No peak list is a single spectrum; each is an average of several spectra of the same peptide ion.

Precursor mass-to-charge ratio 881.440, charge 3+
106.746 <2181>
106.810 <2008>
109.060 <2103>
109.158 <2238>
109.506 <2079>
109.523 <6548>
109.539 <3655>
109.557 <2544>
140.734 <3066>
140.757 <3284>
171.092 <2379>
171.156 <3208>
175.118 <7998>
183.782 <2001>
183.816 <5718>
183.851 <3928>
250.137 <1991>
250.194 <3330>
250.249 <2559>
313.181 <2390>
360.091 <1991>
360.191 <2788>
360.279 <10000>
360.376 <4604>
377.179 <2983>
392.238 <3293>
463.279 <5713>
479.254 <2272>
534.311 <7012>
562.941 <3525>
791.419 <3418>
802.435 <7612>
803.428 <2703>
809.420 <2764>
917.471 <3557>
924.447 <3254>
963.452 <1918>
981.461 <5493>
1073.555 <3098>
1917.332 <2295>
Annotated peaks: 175.118 y1, 377.179 y3, 802.435 y7, 917.471 y8, 1073.555 y10, 392.238 b1, 463.279 b2, 534.311 b3, 809.420 b6, 924.447 b7, 981.461 b8, 791.419 b6-H2O, 963.452 b8-H2O, 313.181 int(ALQ), 803.428 y7 isotope
Peptide matches:
- [iTRAQ8plex]-SAATSSN[Deamidated]GVDSLSSGVDALQISDR, probability 90%
Mods: an iTRAQ 8-plex tag on the N-terminus and deamidation on N7 | Elemental formula: C100[13C]7H180N31[15N]O45 | Theoretical neutral mass: 2641.2986 Da | Source protein: ABC transporter F family member 1 (ABCF1, Q9FJH6) | Residues: 31-54 | Taxon: Arabidopsis thaliana | Residues the ladder does not order: T4-S6, V9-S14, G15-V16, A18-I21, S22-D23

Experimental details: The biological source of the sample is Arabidopsis thaliana. Note that fragmentation was by HCD.